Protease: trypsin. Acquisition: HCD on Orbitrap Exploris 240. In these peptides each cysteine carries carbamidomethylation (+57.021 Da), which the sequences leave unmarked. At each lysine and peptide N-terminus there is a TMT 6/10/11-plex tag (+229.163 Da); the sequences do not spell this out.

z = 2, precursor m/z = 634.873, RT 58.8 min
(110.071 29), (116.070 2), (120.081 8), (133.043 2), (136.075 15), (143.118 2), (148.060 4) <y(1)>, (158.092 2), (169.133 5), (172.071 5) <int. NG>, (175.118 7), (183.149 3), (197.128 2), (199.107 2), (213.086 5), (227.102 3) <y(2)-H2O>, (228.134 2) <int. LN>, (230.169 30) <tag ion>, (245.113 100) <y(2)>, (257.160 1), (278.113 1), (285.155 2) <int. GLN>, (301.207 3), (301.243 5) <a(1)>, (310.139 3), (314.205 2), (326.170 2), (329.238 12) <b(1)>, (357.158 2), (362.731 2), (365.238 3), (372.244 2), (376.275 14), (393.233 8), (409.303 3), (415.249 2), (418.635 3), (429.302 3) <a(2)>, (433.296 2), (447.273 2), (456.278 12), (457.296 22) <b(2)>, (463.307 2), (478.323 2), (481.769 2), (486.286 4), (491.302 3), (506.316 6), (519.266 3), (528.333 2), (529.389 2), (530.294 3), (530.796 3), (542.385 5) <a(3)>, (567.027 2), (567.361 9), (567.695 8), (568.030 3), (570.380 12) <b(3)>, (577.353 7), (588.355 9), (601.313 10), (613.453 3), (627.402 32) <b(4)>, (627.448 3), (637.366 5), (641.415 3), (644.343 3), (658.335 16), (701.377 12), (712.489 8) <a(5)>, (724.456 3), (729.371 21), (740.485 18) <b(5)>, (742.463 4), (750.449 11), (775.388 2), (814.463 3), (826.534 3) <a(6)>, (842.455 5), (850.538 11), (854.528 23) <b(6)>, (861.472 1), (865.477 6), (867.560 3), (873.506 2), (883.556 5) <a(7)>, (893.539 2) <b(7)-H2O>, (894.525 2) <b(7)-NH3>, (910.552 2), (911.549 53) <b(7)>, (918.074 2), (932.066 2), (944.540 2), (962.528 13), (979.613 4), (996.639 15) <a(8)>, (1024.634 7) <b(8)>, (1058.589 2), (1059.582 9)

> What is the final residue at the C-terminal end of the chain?
Glutamate, written E.

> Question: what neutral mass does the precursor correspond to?
1267.731 Da; that is (m/z − 1.00728) times 2.

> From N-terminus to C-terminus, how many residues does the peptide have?
Number of residues: 10.

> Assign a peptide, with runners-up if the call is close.
1. VQLGLNGLPE 99%

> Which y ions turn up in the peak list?
y1 and y2.

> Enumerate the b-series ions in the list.
b1, b2, b3, b4, b5, b6, b7 and b8.

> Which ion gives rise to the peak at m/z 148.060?
It is y(1) at m/z 148.060: the last residue (E), charge 1+.